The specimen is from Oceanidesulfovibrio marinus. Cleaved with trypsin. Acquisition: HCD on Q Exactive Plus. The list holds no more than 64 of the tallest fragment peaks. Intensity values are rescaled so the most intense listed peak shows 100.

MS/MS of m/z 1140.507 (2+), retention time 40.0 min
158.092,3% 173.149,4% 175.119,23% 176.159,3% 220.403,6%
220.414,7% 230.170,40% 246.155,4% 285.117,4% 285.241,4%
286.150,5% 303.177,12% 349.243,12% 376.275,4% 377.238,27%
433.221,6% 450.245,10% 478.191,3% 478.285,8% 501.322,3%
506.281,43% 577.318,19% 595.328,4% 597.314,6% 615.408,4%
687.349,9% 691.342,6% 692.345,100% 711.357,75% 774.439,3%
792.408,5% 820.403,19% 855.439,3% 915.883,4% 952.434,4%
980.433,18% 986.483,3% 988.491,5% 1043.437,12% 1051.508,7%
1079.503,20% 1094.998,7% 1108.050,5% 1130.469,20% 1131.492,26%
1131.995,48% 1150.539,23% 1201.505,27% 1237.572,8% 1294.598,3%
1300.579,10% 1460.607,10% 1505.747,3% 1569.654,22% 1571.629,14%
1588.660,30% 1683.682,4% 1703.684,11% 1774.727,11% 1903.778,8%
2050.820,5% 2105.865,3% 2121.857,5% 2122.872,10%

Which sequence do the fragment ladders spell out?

Precursor m/z 1140.507, charge 2+, neutral mass 2278.999 Da.

y ions: C-terminus first, starting mass water plus a proton (19.018):
y1 175.119: +156.101 = R
y2 246.155: +71.036 = A
y3 303.177: +57.022 = G
y4 450.245: +147.068 = F
y5 597.314: +147.069 = F
y6 711.357: +114.043 = N
y ion 1043.437: +332.080 = unidentified residues
y ion 1130.469: +87.032 = S
y ion 1201.505: +71.036 = A
y ion 1300.579: +99.074 = V
y ion 1460.607: +160.028 = C(+57.02)
y ion 1588.660: +128.053 = Q
y ion 1703.684: +115.024 = D
y ion 1774.727: +71.043 = A
y ion 1903.778: +129.051 = E
From the last y ion up to MH+: 376.23 = F with the terminal +229.16

Beginning at a proton (1.007), read the b ions from the N-terminus:
b1 377.238: +376.231 = F with the terminal +229.16
b2 506.281: +129.043 = E
b3 577.318: +71.037 = A
b4 692.345: +115.027 = D
b5 820.403: +128.058 = Q
b6 980.433: +160.030 = C(+57.02)
b7 1079.503: +99.070 = V
b8 1150.539: +71.036 = A
b9 1237.572: +87.033 = S
b10 1294.598: +57.026 = G
b12 1569.654: +275.056 = a gap that fits C(+57.02) + D (order open)
b13 1683.682: +114.028 = N

What the steps support is (+229.16)-FEADQC(+57.02)VASG<275.056>NFFGAR; they leave the rest open.

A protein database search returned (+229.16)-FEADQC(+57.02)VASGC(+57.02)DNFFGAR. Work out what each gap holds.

275.056 Da is C(+57.02)D, whose residues add up to 275.058.
Whole peptide: calculated 2278.994 Da, measured 2278.999.

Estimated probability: 99%
Peak labels: 692.345 = b4, 711.357 = y6, 1131.995 = prec-NH3^2, 506.281 = b2, 230.170 = tag ion, 1588.660 = y14, 1201.505 = y11, 377.238 = b1, 1131.492 = prec-H2O^2, 175.119 = y1, 1150.539 = b8, 1569.654 = b12, 1079.503 = b7, 1130.469 = y10, 577.318 = b3, 820.403 = b5, 980.433 = b6, 1571.629 = y14-NH3, 1043.437 = y9, 349.243 = a1, 303.177 = y3, 1774.727 = y16, 1703.684 = y15, 450.245 = y4, 1300.579 = y12, 1460.607 = y13, 1903.778 = y17, 478.285 = a2, 1237.572 = b9, 1051.508 = a7, 433.221 = y4-NH3, 597.314 = y5, 286.150 = y3-NH3, 792.408 = a5, 952.434 = a6, 246.155 = y2, 1683.682 = b13, 1294.598 = b10, 158.092 = y1-NH3